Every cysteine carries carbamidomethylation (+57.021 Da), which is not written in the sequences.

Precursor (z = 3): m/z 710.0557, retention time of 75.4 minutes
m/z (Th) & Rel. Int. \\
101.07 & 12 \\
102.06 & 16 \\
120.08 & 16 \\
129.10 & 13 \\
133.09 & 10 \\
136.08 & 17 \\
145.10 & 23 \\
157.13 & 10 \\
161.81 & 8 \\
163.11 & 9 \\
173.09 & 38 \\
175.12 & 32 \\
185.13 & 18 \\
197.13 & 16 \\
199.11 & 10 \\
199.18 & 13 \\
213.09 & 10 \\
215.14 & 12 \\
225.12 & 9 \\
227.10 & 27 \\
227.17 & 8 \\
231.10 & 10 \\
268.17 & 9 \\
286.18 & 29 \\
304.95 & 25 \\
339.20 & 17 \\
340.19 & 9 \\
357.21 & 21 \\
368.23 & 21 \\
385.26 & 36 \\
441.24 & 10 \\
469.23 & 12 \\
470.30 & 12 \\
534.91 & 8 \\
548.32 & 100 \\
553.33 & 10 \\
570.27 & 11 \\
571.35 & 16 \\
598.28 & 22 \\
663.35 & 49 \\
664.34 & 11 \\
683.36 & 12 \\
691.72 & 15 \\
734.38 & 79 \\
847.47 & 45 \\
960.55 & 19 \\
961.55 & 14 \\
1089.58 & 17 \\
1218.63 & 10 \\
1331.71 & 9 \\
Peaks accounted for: immonium E = 102.06 | immonium Y = 136.08 | a2+ = 145.10 | internal AL-CO = 157.13 | b2+ = 173.09 | y1+ = 175.12 | internal AL = 185.13 | internal LT-H2O = 197.13 | internal TP = 199.11 | internal LT = 215.14 | internal PE = 227.10 | b3-H2O+ = 268.17 | b3+ = 286.18 | b4-H2O+ = 339.20 | internal PEI = 340.19 | b4+ = 357.21 | y3-NH3+ = 368.23 | y3+ = 385.26 | internal LTPE = 441.24 | internal PEIE = 469.23 | b5+ = 470.30 | y4+ = 548.32 | b6-H2O+ = 553.33 | b6+ = 571.35 | internal PEIEE = 598.28 | y5+ = 663.35 | y6+ = 734.38 | y7+ = 847.47 | y8+ = 960.55 | y9+ = 1089.58 | y10+ = 1218.63 | y11+ = 1331.71
Candidates:
#1 TALALTPEIEELLADYPLR (confidence 99%)
Modifications: none
Formula: C97H158N22O31
Theoretical neutral mass: 2127.1463 Da
Error: -0.5 ppm
Backbone bonds with an ion: 15 of 18
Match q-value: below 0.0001
From protein: Alpha-1,4-glucan:maltose-1-phosphate maltosyltransferase (glgE, P9WQ17)
Organism: Mycobacterium tuberculosis

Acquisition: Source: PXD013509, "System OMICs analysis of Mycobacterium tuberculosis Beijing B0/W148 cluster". Sample organism: Mycobacterium tuberculosis. Recorded for this sample: material: cells; medium: Middlebrook 7H9 with OADC; extract: whole-cell lysate, in-gel trypsin digest. Protease: trypsin. The mass spectrometer used for acquisition was Q Exactive.